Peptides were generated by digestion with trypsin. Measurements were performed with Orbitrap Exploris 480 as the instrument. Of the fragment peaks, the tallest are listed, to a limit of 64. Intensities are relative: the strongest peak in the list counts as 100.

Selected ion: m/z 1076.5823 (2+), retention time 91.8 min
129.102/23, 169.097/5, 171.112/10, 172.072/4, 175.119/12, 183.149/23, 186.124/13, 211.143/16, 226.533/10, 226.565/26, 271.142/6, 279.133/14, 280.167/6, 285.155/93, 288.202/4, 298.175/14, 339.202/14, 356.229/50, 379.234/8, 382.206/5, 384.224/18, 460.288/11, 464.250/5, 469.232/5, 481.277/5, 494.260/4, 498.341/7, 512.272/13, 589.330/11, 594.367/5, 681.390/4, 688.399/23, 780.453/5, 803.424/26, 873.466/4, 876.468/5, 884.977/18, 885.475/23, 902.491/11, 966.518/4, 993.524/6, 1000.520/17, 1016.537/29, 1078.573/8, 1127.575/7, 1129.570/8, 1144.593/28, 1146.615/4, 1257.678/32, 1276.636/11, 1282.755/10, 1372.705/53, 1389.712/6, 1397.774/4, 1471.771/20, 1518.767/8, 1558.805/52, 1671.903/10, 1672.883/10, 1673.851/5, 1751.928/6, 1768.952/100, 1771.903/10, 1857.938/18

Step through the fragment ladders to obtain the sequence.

From precursor m/z 1076.5823 and charge 2+, the neutral mass comes to 2151.150 Da.

y series | from C-terminus | start H2O + H+ (19.018):
y1 175.119: +156.101 = R
y2 288.202: +113.083 = L/I
y4 460.288: +172.086 = a gap that fits A + T (order open)
y5 589.330: +129.042 = E
y6 688.399: +99.069 = V
y7 803.424: +115.025 = D
y8 902.491: +99.067 = V
y9 1016.537: +114.046 = N
y10 1144.593: +128.056 = Q
y11 1257.678: +113.085 = L/I
y12 1372.705: +115.027 = D
y13 1471.771: +99.066 = V
y14 1558.805: +87.034 = S
y15 1671.903: +113.098 = L/I
y16 1768.952: +97.049 = P
From the last y ion to the whole peptide (MH+): 383.21 = a gap that this step does not resolve

b series | from N-terminus | start H+ (1.007):
b2 171.112: +170.105 = a gap that fits A + V, or G + L/I (order open)
b3 285.155: +114.043 = N
b4 384.224: +99.069 = V
b5 481.277: +97.053 = P
b6 594.367: +113.090 = L/I
b7 681.390: +87.023 = S
b8 780.453: +99.063 = V

These singly charged ions give only part of the sequence: [170.105]NVPLSVDLQNVDVE[172.086]LR. Mass does not tell L from I, so L stands for either.

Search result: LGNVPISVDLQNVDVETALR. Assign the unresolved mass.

The gap of 170.105 is LG, calculated 170.106.
The gap of 172.086 is TA, calculated 172.085.
The peptide's calculated mass is 2151.154 Da.

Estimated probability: 0.99
Annotated peaks: 1768.952: y16, 285.155: b3, 1372.705: y12, 1558.805: y14, 356.229: a4, 1257.678: y11, 1016.537: y9, 1144.593: y10, 803.424: y7, 688.399: y6, 885.475: y8-NH3, 183.149: internal PI-CO, 1471.771: y13, 384.224: b4, 884.977: y16++, 211.143: internal PI, 298.175: internal PIS, 512.272: internal PISVD, 175.119: y1, 902.491: y8, 460.288: y4, 589.330: y5, 1671.903: y15, 171.112: b2, 1127.575: y10-NH3, 271.142: internal GNV, 280.167: internal PIS-H2O, 1751.928: y16-NH3, 481.277: b5, 594.367: b6, 780.453: b8, 876.468: y16-NH3++, 464.250: b5-NH3, 288.202: y2, 172.072: internal GN, 681.390: b7